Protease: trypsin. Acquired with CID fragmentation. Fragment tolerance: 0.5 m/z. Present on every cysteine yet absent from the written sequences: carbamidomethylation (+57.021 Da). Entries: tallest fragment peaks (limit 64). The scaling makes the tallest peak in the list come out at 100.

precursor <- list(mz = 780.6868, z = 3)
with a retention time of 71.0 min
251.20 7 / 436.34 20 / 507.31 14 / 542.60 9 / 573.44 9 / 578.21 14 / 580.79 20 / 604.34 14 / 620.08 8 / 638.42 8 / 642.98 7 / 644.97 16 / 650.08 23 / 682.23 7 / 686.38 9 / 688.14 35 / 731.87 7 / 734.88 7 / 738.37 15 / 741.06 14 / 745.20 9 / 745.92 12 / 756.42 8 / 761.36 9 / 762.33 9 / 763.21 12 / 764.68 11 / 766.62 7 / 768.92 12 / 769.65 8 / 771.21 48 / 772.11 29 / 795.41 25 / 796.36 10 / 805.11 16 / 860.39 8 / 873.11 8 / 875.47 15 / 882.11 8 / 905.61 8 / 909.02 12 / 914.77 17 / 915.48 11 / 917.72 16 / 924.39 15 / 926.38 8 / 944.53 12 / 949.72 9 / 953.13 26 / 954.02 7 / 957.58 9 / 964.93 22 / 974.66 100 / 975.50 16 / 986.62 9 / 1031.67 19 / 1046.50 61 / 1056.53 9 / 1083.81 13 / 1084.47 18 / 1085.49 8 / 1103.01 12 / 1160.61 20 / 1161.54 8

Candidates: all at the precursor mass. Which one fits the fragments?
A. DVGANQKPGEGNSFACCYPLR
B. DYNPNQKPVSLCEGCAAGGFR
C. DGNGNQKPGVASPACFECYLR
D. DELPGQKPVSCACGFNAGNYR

(B)
Compare the matched b and y ions: 1 for A, 23 for B, 2 for C and 6 for D.

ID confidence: very high, 99%
Interpreted peaks: y4 = 436.34 | y5 = 507.31 | y6 = 578.21 | y7 = 738.37 | y8 = 795.41 | y9 = 924.39 | y10 = 1084.47 | y12++ = 642.98 | y14++ = 741.06 | y15++ = 805.11 | y17++ = 926.38 | y18++ = 974.66 | y19++ = 1031.67 | y19+++ = 688.14 | b5 = 604.34 | b7 = 860.39 | b8 = 957.58 | b9 = 1056.53 | b15++ = 882.11 | b17++ = 953.13 | b20++ = 1083.81 | y14-H2O++ = 731.87 | b11-H2O++ = 620.08 | b15-H2O++ = 873.11 | a2 = 251.20 | y8 M+1 = 796.36 | y10 M+1 = 1085.49